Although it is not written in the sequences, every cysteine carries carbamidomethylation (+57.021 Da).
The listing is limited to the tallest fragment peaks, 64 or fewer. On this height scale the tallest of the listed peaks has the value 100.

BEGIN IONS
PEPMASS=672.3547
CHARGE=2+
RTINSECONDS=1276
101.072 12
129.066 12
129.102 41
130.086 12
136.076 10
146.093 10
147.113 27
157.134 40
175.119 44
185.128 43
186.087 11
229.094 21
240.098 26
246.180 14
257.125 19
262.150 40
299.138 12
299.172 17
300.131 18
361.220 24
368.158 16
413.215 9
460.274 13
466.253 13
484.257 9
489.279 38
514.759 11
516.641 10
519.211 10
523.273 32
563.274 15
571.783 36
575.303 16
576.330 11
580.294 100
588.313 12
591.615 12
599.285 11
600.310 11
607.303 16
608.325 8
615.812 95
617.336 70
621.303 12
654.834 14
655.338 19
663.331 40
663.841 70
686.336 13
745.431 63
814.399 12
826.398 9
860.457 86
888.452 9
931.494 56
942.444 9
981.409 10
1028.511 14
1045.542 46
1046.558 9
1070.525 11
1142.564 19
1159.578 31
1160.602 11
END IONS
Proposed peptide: LANNADKQQVSR
Certainty: 99%
PTMs: none
Molecular formula: C54H94N20O20
Calculated mass: 1342.6953 Da
Error: -0.4 ppm
Share of listed intensity explained: 71%
Bonds covered: 11 of 11
Neutral mass: 1342.695 Da
Order taken from the database: none
Annotated peaks: 175.119 y(1)+ +R | 262.150 y(2)+ +S | 361.220 y(3)+ +V | 489.279 y(4)+ +Q | 617.336 y(5)+ +Q | 745.431 y(6)+ +K | 860.457 y(7)+ +D | 931.494 y(8)+ +A | 466.253 y(8)++ | 1045.542 y(9)+ +N | 523.273 y(9)++ | 1159.578 y(10)+ +N | 580.294 y(10)++ | 615.812 y(11)++ +A | 185.128 b(2)+ +LA | 299.172 b(3)+ +N | 413.215 b(4)+ +N | 484.257 b(5)+ +A | 599.285 b(6)+ +D | 600.310 y(5)-NH3+ | 1028.511 y(9)-NH3+ | 514.759 y(9)-NH3++ | 1142.564 y(10)-NH3+ | 571.783 y(10)-NH3++ | 607.303 y(11)-NH3++ | 157.134 a(2)+ | 663.841 prec-NH3++ | 186.087 int(AN) | 229.094 int(NN) | 257.125 int(QQ) | 300.131 int(ANN) | 101.072 imm Q

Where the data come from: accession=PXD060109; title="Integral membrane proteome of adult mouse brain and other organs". In terms of species, the sample is from Mus musculus. The sample: genotype: wild type; material: lung; extract: integral membrane fraction (carbonate-extracted); time: adult. For digestion, trypsin was used.